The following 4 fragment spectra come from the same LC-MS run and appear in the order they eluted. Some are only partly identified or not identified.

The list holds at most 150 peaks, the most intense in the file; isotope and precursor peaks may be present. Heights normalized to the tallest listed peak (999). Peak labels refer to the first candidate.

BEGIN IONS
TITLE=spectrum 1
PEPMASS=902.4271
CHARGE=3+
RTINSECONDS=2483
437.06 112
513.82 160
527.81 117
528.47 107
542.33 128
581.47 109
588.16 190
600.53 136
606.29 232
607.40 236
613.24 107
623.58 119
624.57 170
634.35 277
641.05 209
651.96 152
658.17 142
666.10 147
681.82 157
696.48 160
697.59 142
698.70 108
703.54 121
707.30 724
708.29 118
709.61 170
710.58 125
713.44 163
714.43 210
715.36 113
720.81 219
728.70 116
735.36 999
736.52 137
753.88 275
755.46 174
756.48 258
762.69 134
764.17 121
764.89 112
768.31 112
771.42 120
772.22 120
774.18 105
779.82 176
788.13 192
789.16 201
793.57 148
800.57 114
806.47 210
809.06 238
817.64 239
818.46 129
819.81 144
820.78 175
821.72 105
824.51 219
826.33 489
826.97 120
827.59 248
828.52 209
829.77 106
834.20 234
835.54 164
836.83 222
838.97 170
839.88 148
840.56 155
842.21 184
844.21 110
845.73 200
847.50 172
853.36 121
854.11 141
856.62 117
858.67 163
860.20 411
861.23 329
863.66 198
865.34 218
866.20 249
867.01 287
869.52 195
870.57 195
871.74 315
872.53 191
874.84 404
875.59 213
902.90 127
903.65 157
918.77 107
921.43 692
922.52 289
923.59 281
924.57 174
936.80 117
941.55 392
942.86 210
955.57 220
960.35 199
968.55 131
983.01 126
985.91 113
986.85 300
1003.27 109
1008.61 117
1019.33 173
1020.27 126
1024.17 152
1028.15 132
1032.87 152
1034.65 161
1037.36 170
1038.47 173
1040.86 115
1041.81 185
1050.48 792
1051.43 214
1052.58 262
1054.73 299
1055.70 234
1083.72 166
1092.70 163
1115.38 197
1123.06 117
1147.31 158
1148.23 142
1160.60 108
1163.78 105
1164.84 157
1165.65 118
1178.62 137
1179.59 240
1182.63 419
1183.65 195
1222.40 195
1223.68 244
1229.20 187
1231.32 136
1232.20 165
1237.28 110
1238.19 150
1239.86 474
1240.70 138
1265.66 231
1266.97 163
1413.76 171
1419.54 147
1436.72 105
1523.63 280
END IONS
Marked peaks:
y9 1050.48
y6 707.30
y8 921.43
y15++ 826.33
y22++ 1239.86
b10 1182.63
b8 941.55
y8 13C 922.52
y14 1523.63
b6 756.48
y5 606.29
y9 13C 1051.43
y7 806.47
b10 13C 1183.65
y10 1178.62
b4 542.33
y6 13C 708.29
y13 1436.72
Suggested sequence: VQWKVDNALQSGNSQES[Formyl]VTEQDSK
Assignment confidence: 0.45
Next best: VQWKVDNALQSGNSQESVTEQDS[Formyl]K, 0.30; VQWKVDNALQSGNSQESVT[Formyl]EQDSK, 0.10
Precursor neutral mass: 2704.259 Da

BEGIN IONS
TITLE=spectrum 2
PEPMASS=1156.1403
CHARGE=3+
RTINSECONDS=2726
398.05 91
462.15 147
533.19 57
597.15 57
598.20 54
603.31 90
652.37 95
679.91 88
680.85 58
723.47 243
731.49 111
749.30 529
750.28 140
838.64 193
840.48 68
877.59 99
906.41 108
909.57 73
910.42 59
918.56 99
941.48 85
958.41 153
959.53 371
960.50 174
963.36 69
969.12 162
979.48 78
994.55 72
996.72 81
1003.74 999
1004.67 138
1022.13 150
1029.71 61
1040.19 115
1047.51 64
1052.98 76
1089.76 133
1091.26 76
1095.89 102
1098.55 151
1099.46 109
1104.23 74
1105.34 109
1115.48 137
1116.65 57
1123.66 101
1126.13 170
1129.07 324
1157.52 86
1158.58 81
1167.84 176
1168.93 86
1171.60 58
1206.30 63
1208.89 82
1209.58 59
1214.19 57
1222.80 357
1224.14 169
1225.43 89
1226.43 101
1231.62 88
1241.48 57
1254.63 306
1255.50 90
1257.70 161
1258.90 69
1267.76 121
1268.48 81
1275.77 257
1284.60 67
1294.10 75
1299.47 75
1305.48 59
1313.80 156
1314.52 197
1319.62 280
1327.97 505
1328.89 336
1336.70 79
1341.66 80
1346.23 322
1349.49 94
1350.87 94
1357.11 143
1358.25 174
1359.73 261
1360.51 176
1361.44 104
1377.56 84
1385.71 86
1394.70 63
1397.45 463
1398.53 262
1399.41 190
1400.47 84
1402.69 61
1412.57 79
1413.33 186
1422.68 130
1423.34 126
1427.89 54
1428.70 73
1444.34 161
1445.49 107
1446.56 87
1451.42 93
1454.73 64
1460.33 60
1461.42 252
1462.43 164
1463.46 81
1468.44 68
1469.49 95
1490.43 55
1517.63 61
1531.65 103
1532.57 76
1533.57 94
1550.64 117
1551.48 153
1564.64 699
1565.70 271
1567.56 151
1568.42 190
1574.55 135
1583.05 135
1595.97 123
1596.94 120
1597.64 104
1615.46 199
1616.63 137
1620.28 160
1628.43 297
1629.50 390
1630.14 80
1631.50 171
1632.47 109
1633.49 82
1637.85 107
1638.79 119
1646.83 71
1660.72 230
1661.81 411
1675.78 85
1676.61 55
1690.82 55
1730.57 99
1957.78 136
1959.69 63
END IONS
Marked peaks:
y17++ 1003.74
y6 749.30
y28++ 1661.81
y8 959.53
b11 1346.23
b21++ 1254.63
b23++ 1359.73
y22++ 1275.77
b12 1461.42
y12++ 723.47
b28++ 1660.72
y14++ 838.64
y8 13C 960.50
b14 1631.50
b12 13C 1462.43
b12-NH3 1444.34
b4 462.15
y23++ 1357.11
y6 13C 750.28
y9 1115.48
y13 1574.55
y19++ 1089.76
b14 13C 1632.47
y26++ or b26++ 1531.65
y15++ 918.56
y5 652.37
b25++ 1451.42
y11++ 679.91
y8-H2O 941.48
y14 1675.78
y24-H2O++ 1412.57
b22-H2O++ 1294.10
y12-NH3 1428.70
y17-H2O++ 994.55
y10-NH3 1284.60
a5 597.15
y9 13C 1116.65
y14 13C 1676.61
Suggested sequence: C[Pyro-carbamidomethyl]NM[Oxidation]GYEYSERGDAVC[Carbamidomethyl]TESGWRPLPSC[Carbamidomethyl]EEK
Assignment confidence: 0.65
Next best: another sequence or form, 0.35
Precursor neutral mass: 3465.399 Da

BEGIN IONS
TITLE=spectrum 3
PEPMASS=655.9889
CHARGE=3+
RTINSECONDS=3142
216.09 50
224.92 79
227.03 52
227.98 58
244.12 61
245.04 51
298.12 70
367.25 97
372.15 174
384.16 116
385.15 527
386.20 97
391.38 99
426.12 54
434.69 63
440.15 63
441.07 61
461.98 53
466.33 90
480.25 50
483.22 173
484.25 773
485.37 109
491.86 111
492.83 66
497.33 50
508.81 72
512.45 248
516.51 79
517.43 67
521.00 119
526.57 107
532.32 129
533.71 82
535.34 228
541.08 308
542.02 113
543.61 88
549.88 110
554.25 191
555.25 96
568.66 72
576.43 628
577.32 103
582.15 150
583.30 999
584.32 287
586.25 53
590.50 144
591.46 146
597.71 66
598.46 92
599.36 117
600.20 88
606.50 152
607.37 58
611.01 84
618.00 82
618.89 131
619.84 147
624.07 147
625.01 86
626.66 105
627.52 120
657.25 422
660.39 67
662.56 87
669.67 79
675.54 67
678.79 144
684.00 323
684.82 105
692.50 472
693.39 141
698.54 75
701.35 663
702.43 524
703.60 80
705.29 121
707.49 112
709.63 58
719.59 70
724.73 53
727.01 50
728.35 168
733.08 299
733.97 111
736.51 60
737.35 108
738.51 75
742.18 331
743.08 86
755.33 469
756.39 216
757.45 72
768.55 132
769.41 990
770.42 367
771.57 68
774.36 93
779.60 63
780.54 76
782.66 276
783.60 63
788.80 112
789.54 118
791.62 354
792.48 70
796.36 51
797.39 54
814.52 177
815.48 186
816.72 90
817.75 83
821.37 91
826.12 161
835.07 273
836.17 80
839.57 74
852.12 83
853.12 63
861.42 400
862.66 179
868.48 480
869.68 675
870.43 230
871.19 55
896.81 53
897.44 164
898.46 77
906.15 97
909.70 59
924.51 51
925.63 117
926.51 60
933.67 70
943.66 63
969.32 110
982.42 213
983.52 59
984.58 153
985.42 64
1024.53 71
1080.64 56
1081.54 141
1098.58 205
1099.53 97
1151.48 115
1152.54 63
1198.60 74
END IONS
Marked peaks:
y12++ 769.41
y14++ 869.68
y5 701.35
y4 554.25
y6 814.52
y3 391.38
b9 1024.53
y2 244.12
y7-H2O 924.51
Suggested sequence: VQ[Deamidated]EAHLTEDQIFYFPK
Assignment confidence: 0.35
Next best: VQEAHLTEDQIFYFPK selected as M+1, 0.25; another sequence or form, 0.40
Precursor neutral mass: 1964.945 Da

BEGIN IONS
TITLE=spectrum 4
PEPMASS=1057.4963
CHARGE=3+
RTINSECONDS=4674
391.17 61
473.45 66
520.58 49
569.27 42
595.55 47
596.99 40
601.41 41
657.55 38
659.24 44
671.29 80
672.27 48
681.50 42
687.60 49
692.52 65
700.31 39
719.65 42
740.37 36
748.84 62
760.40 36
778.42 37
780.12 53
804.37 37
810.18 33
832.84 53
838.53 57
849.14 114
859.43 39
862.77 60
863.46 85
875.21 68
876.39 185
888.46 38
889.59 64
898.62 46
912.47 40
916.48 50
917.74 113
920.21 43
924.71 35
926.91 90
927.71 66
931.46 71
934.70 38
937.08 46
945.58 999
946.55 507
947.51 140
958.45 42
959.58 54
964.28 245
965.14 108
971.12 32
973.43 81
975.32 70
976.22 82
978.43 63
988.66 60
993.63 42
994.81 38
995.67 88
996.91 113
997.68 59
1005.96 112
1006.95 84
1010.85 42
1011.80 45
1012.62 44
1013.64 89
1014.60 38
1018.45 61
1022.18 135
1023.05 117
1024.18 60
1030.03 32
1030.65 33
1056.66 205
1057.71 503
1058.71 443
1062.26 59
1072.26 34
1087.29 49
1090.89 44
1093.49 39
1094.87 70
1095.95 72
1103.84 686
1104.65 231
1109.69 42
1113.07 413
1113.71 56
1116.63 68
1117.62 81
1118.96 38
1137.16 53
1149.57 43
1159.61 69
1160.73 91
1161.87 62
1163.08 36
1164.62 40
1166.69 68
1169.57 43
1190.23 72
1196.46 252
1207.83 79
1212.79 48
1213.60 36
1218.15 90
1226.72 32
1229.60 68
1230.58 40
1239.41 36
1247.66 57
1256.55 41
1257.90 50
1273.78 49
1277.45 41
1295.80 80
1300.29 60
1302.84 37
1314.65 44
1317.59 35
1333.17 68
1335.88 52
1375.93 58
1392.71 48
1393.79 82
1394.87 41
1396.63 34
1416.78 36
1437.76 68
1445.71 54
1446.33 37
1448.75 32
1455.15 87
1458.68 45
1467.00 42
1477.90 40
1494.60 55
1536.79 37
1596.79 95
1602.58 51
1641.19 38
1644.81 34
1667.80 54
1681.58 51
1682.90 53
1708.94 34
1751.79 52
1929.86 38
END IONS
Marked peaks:
b9 945.58
b21++ 1113.07
b17-H2O++ 876.39
b19-H2O++ 996.91
b19++ 1005.96
y11 1160.73
y28++ 1455.15
b13 1393.79
b11 1117.62
b14 1494.60
b16 1682.90
y12 1273.78
b13 13C 1394.87
y7 778.42
Suggested sequence: N[Deamidated]FPPSQDASGDLYTTSSQLTLPATQ[Deamidated]C[Carbamidomethyl]LAGK
Assignment confidence: 0.35
Next best: NFPPSQ[Deamidated]DASGDLYTTSSQLTLPATQ[Deamidated]C[Carbamidomethyl]LAGK, 0.30; NFPPSQDASGDLYTTSSQ[Deamidated]LTLPATQ[Deamidated]C[Carbamidomethyl]LAGK, 0.20; another sequence or form, 0.15
Precursor neutral mass: 3169.467 Da

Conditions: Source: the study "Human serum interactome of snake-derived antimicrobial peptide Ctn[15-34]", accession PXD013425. organism=Homo sapiens. Recorded for this sample: material: serum; extract: affinity purification. The protease here was trypsin. Spectra were recorded on LTQ Orbitrap Velos using CID fragmentation. Fragments were measured at unit resolution, so match them within 0.5 m/z.